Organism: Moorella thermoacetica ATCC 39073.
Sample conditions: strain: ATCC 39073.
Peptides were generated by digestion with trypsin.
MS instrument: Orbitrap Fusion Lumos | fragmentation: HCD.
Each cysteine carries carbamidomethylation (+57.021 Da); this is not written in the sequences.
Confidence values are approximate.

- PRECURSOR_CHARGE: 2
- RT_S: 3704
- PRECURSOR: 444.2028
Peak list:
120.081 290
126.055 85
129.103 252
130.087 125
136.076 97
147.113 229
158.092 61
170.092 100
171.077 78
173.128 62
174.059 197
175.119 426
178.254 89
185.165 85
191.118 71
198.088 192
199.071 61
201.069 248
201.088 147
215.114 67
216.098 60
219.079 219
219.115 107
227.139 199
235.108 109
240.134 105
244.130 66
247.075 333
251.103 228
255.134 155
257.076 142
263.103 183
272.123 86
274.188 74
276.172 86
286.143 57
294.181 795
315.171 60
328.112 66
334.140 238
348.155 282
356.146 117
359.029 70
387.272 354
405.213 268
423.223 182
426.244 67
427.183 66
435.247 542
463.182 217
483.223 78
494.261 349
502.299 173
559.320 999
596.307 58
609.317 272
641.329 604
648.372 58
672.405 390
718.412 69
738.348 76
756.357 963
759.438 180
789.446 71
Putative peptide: MDFAEFK
Match probability: 99%
Modifications: none
Monoisotopic mass: 886.3895 Da
Precursor error: +1.8 ppm
Bonds covered: 6 of 6
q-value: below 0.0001
Stretches of unproven order: none
Peak labels: 147.113 -> y1; 294.181 -> y2; 423.223 -> y3; 494.261 -> y4; 641.329 -> y5; 756.357 -> y6; 247.075 -> b2; 129.103 -> y1-H2O; 130.087 -> y1-NH3; 276.172 -> y2-H2O; 405.213 -> y3-H2O; 738.348 -> y6-H2O; 219.079 -> a2; 334.140 -> int DFA; 348.155 -> int FAE; 463.182 -> int DFAE; 120.081 -> imm F